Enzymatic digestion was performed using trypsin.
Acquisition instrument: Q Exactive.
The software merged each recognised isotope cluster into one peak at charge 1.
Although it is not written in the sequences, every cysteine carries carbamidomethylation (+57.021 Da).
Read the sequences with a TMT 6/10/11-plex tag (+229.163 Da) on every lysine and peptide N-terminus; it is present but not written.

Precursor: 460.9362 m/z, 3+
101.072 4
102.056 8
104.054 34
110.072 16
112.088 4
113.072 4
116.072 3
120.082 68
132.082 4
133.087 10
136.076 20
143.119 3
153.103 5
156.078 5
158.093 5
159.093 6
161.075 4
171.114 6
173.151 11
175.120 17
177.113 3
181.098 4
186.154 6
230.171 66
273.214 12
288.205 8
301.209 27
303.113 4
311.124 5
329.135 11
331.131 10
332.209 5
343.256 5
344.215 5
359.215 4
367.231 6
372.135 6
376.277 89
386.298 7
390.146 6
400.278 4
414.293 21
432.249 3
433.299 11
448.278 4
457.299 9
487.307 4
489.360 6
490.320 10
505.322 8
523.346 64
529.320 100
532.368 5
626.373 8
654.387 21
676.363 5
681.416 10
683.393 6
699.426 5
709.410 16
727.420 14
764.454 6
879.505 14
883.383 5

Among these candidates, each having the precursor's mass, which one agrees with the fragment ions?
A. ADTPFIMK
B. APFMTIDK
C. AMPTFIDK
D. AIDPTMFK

D.

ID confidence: 99%
Explained peaks: 376.28 [y1] | 523.35 [y2] | 654.39 [y3] | 301.21 [b1] | 414.29 [b2] | 529.32 [b3] | 626.37 [b4] | 727.42 [b5] | 709.41 [b5-18] | 273.21 [a1] | 386.30 [a2] | 699.43 [a5] | 104.05 [immonium M] | 120.08 [immonium F] | 230.17 [whole tag]